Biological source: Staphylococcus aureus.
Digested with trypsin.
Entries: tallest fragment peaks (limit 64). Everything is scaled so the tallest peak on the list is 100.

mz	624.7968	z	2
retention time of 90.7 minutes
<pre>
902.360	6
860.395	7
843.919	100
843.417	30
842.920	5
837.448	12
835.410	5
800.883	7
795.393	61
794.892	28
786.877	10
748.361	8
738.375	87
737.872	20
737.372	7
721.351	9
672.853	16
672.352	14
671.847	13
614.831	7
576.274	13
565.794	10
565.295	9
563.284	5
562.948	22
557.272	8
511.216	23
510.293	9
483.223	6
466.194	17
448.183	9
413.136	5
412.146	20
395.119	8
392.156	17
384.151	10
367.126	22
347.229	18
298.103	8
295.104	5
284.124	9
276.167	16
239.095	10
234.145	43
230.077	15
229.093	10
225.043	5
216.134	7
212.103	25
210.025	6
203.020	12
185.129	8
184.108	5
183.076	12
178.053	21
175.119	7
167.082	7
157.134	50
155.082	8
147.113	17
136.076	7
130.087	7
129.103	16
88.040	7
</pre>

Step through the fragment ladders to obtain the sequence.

The precursor has m/z 624.7968 and charge 2+, which gives a neutral mass of 1247.579 Da.

With water plus a proton (19.018) as the starting point, the y ladder from the C-terminus reads:
y1 147.113: +128.095 = K
y2 234.145: +87.032 = S
y3 347.229: +113.084 = L/I
y4 510.293: +163.064 = Y
y6 738.375: +228.082 = possibly M + P, or N + N (order not shown)
y7 837.448: +99.073 = V
Gap from the last y ion to MH+: 411.14 = a gap (residues unknown)

b series, N-terminal residue first, counted from a proton (1.007):
b(n) 183.076: +182.069 = a gap (residues unknown)
b(n) 298.103: +115.027 = D
b(n) 412.146: +114.043 = N
b(n) 511.216: +99.070 = V
b(n) 902.360: +391.144 = a gap (residues unknown)
MH+ minus water minus the last b ion: 328.22 = a gap (residues unknown)

What the steps support is (182.069 Da)DNV(228.082 Da)YLSK; they leave the rest open. Read L as L or I.

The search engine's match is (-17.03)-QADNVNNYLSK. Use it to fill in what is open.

182.069: (-17.03)-QA, 182.069 by calculation
228.082: NN, 228.086 by calculation
Total: 1247.578 Da calculated, 1247.579 Da from the precursor.

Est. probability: 99%
Fragment assignments:
y(6): 738.375
y(2): 234.145
b(5): 511.216
b(4): 412.146
y(3): 347.229
int NNY: 392.156
y(1): 147.113
y(1)-H2O: 129.103
b(2): 183.076
y(7): 837.448
a(4): 384.151
y(4): 510.293
y(6)-NH3: 721.351
a(2): 155.082
b(3): 298.103
b(4)-NH3: 395.119
immonium D: 88.040
y(1)-NH3: 130.087
immonium Y: 136.076
y(2)-H2O: 216.134
a(5): 483.223
b(8): 902.360